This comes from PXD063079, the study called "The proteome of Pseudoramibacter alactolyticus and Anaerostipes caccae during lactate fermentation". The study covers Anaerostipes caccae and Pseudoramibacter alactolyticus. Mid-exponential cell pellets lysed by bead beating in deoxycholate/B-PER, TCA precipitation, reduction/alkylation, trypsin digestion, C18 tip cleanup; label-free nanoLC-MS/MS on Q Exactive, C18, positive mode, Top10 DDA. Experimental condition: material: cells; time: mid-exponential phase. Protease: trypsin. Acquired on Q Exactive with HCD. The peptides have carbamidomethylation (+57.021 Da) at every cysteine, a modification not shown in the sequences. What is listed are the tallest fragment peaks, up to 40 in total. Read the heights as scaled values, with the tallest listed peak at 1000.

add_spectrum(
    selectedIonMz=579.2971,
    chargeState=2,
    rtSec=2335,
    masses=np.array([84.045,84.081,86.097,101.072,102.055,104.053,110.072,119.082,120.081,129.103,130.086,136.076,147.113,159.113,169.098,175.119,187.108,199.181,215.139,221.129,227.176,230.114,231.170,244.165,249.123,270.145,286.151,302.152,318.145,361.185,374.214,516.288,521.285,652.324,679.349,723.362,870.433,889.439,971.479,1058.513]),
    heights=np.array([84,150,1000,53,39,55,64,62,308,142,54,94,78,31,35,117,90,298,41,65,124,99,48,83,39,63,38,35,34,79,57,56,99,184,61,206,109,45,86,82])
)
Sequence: VSTFAMFAAGR - 99%
Mods: none | Chemical formula: C52H80N14O14S | Theoretical neutral mass: 1156.5699 Da | Intensity explained: 35% | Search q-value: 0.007 | Protein match: Transketolase, pyridine binding domain protein (ANACAC_01051, B0MBN0) | Location: 77-87 | Cleavage: one end was not made by the enzyme | Stretches of unproven order: A8-G10
Assignments:
175.119,y1
374.214,y4
521.285,y5
652.324,y6
723.362,y7
870.433,y8
971.479,y9
1058.513,y10
187.108,b2
286.151,y3-NH3
169.098,b2-H2O
270.145,b3-H2O
159.113,a2
104.053,imm M
120.081,imm F